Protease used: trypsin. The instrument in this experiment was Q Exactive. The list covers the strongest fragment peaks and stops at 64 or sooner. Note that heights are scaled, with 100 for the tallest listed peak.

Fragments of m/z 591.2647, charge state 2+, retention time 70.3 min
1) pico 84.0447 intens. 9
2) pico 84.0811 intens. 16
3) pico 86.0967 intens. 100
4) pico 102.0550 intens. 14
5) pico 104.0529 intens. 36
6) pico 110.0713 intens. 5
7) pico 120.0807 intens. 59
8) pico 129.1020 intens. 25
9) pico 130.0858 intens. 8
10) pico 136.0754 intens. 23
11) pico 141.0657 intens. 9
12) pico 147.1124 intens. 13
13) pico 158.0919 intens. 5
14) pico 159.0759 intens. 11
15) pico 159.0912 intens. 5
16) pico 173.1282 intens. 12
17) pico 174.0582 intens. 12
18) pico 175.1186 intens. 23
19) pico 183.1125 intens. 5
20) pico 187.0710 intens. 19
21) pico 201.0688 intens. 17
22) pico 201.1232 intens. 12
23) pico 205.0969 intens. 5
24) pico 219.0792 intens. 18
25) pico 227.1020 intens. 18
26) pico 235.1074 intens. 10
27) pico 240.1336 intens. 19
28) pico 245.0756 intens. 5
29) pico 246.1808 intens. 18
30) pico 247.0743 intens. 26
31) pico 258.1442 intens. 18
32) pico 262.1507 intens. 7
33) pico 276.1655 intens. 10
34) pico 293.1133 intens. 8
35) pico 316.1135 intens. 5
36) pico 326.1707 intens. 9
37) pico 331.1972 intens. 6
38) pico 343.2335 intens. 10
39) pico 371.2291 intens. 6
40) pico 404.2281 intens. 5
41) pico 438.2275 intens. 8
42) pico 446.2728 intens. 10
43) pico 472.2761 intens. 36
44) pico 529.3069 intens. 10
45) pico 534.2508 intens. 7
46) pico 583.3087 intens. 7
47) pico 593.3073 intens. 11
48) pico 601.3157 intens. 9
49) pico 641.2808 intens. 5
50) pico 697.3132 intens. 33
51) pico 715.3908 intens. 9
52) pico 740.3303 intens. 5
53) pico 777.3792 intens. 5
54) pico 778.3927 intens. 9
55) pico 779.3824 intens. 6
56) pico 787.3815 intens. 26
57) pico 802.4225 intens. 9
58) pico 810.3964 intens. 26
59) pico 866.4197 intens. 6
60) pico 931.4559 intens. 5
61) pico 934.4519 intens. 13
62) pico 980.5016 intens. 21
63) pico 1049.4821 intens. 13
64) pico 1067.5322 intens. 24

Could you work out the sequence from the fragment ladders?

Since the precursor at m/z 591.2647 has charge 2+, its neutral mass is 1180.515 Da.

y series, C-terminal end first, starting from the mass of water plus a proton (19.018):
y1 175.1186: +156.1008 = R
y2 262.1507: +87.0321 = S
y4 446.2728: +184.1221 = a gap (could be A + L/I, in either order)
y5 593.3073: +147.0345 = M(+15.99)
y6 779.3824: +186.0751 = W
y7 866.4197: +87.0373 = S
Difference between MH+ and the last y ion: 315.10 = a gap (could be E + W, in either order)

With a proton (1.007) as the starting point, the b ladder from the N-terminus reads:
b 187.0710: +186.0637 = a gap (could be W, or A + D, or E + G, in either order)
b 316.1135: +129.0425 = E

Together the steps give <186.0637>ESWM(+15.99)<184.1221>SR, with each open stretch written as its mass.

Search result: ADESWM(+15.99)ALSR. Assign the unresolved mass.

The gap of 186.0637 is AD, calculated 186.064.
The gap of 184.1221 is AL, calculated 184.121.
Its calculated mass is 1180.518 Da, and the precursor gives 1180.515.

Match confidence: 95%
Assigned peaks: 86.0967 = immonium L/I; 104.0529 = immonium M; 175.1186 = y1; 187.0710 = b2; 102.0550 = immonium E; 593.3073 = y5; 159.0759 = a2; 446.2728 = y4; 529.3069 = y5-64; 84.0447 = immonium E-18; 802.4225 = y7-64; 715.3908 = y6-64; 262.1507 = y2; 779.3824 = y6; 866.4197 = y7; 931.4559 = y8-64; 159.0912 = immonium W; 158.0919 = y1-17; 316.1135 = b3
Further peaks fit a co-eluting peptide: MDFGEEPEVK/2 at m/z 590.76, with 147.1124 = y1; 246.1808 = y2; 247.0743 = b2; 472.2761 = y4; 601.3157 = y5; 787.3815 = y7; 934.4519 = y8; 1049.4821 = y9